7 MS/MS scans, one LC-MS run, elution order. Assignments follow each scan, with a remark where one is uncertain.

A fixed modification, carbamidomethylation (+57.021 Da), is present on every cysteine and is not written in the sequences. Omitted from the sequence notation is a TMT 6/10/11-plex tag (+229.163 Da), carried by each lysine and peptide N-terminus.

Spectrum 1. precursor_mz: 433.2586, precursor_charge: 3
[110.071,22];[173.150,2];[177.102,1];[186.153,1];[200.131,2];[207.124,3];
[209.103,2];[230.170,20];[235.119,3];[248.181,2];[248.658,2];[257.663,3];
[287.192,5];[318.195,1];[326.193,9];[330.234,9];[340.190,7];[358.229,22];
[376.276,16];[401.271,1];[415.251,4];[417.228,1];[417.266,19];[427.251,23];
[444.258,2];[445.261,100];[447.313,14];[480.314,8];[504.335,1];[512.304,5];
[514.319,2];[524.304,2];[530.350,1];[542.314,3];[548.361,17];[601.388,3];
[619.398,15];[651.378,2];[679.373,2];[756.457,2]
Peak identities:
445.261: b3
358.229: b2
110.071: imm. H
230.170: tag ion
417.266: a3
548.361: y3
376.276: y1
619.398: y4
447.313: y2
330.234: a2
340.190: b5^2
287.192: b1
235.119: int. PH
601.388: y4-H2O
542.314: b4
207.124: int. PH-CO
651.378: a5
524.304: b4-H2O
209.103: int. HA
679.373: b5
514.319: a4
756.457: y5
530.350: y3-H2O
417.228: b7-H2O^2
Best match: GASPHATAK
Confidence: almost certain
Runners-up: none close
Formula: C51[13C]8H98N14[15N]2O16; Precursor error: -1.2 ppm; Intensity explained: 81%; Protein match: Ankyrin-2 (Ank2, Q8C8R3); Position in protein: 619-627; Measured neutral mass: 1296.754 Da

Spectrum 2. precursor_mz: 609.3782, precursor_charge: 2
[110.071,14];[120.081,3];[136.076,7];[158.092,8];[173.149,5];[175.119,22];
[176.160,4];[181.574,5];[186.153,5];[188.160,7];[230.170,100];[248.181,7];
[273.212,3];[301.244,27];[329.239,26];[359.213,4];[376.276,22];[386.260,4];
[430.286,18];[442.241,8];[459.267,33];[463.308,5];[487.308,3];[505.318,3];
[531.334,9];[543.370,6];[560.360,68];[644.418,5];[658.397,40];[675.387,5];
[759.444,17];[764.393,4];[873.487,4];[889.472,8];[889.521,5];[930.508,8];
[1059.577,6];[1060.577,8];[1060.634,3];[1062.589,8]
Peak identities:
230.170: tag ion
560.360: y3
658.397: b4
301.244: a1
329.239: b1
376.276: y1
430.286: b2
543.370: b3
463.308: y2
675.387: y4
889.521: y6
Best match: VTLDPSK
Confidence: almost certain
Runners-up: none close
Formula: C49[13C]8H98N10[15N]2O16; Precursor error: -1.2 ppm; Intensity explained: 59%; Protein match: Isoform 2 of MAP/microtubule affinity-regulating kinase 4 (Mark4, Q8CIP4-2); Position in protein: 627-633; Measured neutral mass: 1216.742 Da
Likely interfering peptide: VTTLDNGLR/2 at m/z 609.36, with y1 175.119, y4 459.267, b3 531.334, b4 644.418, b5 759.444, b6 873.487, y8 889.472, b7 930.508

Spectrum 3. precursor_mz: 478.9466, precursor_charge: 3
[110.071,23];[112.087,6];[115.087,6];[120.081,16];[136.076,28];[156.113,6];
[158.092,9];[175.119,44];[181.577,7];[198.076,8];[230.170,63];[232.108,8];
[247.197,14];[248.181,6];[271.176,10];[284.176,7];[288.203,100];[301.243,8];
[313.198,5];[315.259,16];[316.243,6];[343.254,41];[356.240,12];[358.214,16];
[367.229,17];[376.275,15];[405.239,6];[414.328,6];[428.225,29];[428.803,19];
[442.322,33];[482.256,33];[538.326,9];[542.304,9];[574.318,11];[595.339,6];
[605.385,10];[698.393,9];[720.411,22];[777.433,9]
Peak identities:
288.203: y2
230.170: tag ion
175.119: y1
343.254: b1
442.322: b2
428.225: int. DGVR
136.076: imm. Y
720.411: b4
358.214: y6^2
315.259: a1
574.318: b8^2
271.176: y2-NH3
605.385: b3
542.304: y4-NH3
158.092: y1-NH3
698.393: y6-NH3
777.433: b5
112.087: imm. R-NH3
414.328: a2
313.198: int. GVR
Best match: LVYDGVRDIR
Confidence: almost certain
Runners-up: none close
Formula: C61[13C]4H108N17[15N]O18; Precursor error: -1.0 ppm; Intensity explained: 67%; Protein match: Catenin alpha-2 (Ctnna2, Q61301); Position in protein: 615-624; Measured neutral mass: 1433.818 Da

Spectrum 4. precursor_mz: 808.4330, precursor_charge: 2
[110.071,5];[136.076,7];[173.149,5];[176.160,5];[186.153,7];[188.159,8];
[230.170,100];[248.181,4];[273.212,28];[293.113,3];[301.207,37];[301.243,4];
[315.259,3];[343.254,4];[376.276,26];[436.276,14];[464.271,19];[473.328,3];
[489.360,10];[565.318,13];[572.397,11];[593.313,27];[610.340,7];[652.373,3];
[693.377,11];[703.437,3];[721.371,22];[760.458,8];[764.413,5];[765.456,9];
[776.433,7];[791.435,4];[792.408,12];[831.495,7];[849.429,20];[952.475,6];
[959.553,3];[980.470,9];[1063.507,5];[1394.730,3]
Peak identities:
230.170: tag ion
301.207: b1
273.212: a1
593.313: b3
376.276: y1
721.371: b4
849.429: b6
464.271: b2
436.276: a2
565.318: a3
792.408: b5
693.377: a4
572.397: y3-CH4SO
489.360: y2
980.470: b7
760.458: y5-CH4SO
831.495: y6-CH4SO
136.076: imm. Y
776.433: precursor-CH4SO^2
952.475: a7
1063.507: b8-CH4SO
764.413: a5
703.437: y4-CH4SO
293.113: int. YE
959.553: y7-CH4SO
Best match: AYEQAGMM[Oxidation]LK
Confidence: highly likely
Runners-up: none close
Formula: C65[13C]8H120N14[15N]2O20S2; Precursor error: -0.1 ppm; Intensity explained: 85%; Protein match: Gamma-soluble NSF attachment protein (Napg, Q9CWZ7); Position in protein: 77-86; Measured neutral mass: 1614.851 Da

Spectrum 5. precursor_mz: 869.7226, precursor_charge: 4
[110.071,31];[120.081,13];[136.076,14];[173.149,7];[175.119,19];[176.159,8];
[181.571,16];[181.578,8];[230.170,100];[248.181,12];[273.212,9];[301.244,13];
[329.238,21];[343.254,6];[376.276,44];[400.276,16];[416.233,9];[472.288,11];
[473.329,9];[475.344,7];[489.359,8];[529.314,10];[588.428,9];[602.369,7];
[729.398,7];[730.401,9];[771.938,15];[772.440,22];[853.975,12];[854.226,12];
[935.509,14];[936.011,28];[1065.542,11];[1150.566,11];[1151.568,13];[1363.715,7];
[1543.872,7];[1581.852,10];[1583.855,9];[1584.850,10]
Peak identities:
230.170: tag ion
772.440: b12^2+i
329.238: b1
175.119: y1
771.938: b12^2
301.244: a1
472.288: y4-CH4SO
Best match: VDRLSVSVTQLDPKEEELSLQDITM[Oxidation]R
Confidence: about even
Runners-up: none close
Measured neutral mass: 3474.861 Da

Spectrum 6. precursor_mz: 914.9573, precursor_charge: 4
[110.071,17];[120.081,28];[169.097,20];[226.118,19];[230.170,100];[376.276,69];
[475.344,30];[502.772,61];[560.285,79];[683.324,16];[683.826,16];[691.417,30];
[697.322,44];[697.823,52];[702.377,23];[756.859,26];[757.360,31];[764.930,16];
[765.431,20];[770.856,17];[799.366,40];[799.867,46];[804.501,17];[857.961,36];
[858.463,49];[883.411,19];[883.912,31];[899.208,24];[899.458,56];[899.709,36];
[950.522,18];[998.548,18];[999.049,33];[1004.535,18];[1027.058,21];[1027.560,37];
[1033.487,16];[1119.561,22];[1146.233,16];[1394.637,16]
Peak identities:
230.170: tag ion
560.285: b8^2
376.276: y1
502.772: b7^2
697.823: b10^2+i
799.867: b12^2+i
697.322: b10^2
799.366: b12^2
883.912: b14^2+i
691.417: y4
475.344: y2
120.081: imm. F
702.377: b4-NH3
1119.561: b8
883.411: b14^2
226.118: int. GPA
1004.535: b7
804.501: y5
770.856: b11^2
Best match: FGRELGDDCNFGPALGEVGEAM[Oxidation]RELSEVK
Confidence: highly likely
Runners-up: none close
Formula: C151[13C]8H252N40[15N]2O52S2; Precursor error: -0.4 ppm; Intensity explained: 58%; Protein match: Endophilin-A1 (Sh3gl2, Q62420); Position in protein: 100-128; Measured neutral mass: 3655.800 Da

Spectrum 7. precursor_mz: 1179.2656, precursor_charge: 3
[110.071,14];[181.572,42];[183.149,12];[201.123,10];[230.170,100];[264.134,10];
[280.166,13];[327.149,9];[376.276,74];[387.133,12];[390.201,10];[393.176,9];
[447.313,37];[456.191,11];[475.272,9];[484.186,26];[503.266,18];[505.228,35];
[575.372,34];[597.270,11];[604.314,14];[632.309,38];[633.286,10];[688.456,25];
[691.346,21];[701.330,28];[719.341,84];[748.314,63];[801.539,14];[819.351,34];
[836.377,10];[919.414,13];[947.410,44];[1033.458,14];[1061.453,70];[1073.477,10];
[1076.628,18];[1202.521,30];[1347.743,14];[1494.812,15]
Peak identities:
230.170: tag ion
719.341: b5
376.276: y1
632.309: b4
1202.521: b9
701.330: b5-H2O
484.186: int. PPCE
691.346: a5
1076.628: y7
503.266: b3
1494.812: y11
604.314: a4
1347.743: y10
387.133: int. PCE
597.270: int. PPCEI
1073.477: b8
475.272: a3
Best match: GSEESPPCEILSGDIIQFGVDVTENTRK
Confidence: highly likely
Runners-up: none close
Formula: C146[13C]8H249N37[15N]2O53S; Precursor error: -4.7 ppm; Intensity explained: 49%; Protein match: Sarcolemmal membrane-associated protein (Slmap, Q3URD3); Position in protein: 88-115; Measured neutral mass: 3534.775 Da
Likely interfering peptide: CDQDAQNPLSAGLQGACLM[Oxidation]ETVELLQAK/3 at m/z 1178.93, with y2 447.313, b2 505.228, y3 575.372, b3 633.286, y4 688.456, b4 748.314, y5 801.539, b5 819.351, b6 947.410, b7 1061.453

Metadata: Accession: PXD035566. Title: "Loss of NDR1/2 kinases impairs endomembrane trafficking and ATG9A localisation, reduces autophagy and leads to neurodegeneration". The sample is from Mus musculus. Sample details: strain: C57BL/6J background; material: hippocampus; time: postnatal day 20; extract: total proteome (phospho-enrichment flow-through), high-pH reversed-phase fraction; tmt mix: 5 control and 5 Ndr1/2 double knockout hippocampi; fraction: high-pH fraction 4. The digest was prepared with trypsin. Instrument: Orbitrap Eclipse, HCD.